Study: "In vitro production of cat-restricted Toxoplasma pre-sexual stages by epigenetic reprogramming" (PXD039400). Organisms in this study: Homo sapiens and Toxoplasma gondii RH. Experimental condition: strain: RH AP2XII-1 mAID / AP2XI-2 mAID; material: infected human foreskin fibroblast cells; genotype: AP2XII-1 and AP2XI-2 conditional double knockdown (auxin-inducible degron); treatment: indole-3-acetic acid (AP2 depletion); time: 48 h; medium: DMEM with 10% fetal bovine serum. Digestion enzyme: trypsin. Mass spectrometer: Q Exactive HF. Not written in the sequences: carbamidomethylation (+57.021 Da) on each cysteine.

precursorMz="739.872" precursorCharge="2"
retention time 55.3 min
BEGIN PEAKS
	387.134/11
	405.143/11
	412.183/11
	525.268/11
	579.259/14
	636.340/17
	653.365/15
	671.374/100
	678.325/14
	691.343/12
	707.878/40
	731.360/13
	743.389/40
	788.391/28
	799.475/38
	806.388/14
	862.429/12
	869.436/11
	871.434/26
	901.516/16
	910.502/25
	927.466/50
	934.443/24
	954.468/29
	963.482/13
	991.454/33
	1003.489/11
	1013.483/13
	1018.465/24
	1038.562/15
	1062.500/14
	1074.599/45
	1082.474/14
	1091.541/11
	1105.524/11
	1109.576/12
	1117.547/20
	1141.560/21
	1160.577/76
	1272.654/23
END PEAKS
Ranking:
1. (+42.01)-M(+15.99)QSFQKPENALK	good
PTMs: acetylation on the N-terminus and oxidation on M1
Elemental formula: C64H103N17O21S
Calculated mass: 1477.7235 Da
Share of listed intensity explained: 34%
Bonds covered: 3 of 11
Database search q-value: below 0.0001
Neutral mass: 1477.729 Da
Order not fixed by the main ion series: M1-S3, F4-Q5, P7-K12
Marked peaks: y6 at 671.374; y7 at 799.475; y9 at 1074.599; b3 at 405.143; y6-H2O at 653.365; y8-NH3 at 910.502; y11-NH3 at 1272.654; y11-H2O²⁺ at 636.340; b3-H2O at 387.134; p-NH3²⁺ at 731.360; int PENA at 412.183; int PENAL at 525.268